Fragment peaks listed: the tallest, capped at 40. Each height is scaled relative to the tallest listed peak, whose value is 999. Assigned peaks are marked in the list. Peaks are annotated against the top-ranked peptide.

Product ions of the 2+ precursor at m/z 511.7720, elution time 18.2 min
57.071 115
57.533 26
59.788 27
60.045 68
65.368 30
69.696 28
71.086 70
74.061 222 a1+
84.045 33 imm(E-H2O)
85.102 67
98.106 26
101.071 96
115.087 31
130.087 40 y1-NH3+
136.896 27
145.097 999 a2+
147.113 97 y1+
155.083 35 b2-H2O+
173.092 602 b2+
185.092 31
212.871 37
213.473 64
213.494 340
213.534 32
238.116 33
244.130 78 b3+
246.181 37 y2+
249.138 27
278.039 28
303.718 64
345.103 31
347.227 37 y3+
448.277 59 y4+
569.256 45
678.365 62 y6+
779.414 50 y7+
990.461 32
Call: TAATTETTVK, confident
Modified residues: none
Calculated monoisotopic mass: 1021.5292 Da
Bonds covered: 7 of 9
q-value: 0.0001
Protein: Large ribosomal subunit protein bL20 (rplT, A0A3F3H048)
Residues: 127-136

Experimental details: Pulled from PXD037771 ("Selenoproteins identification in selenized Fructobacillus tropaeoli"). The sample comes from Fructobacillus tropaeoli. Experimental condition: strain: CRL 2034; material: cell-free extract; medium: MRSf; time: 24 h growth; extract: size-exclusion chromatography selenium peak fraction, trypsin digest. Proteins were proteolysed with trypsin. Setup: Q Exactive HF, HCD.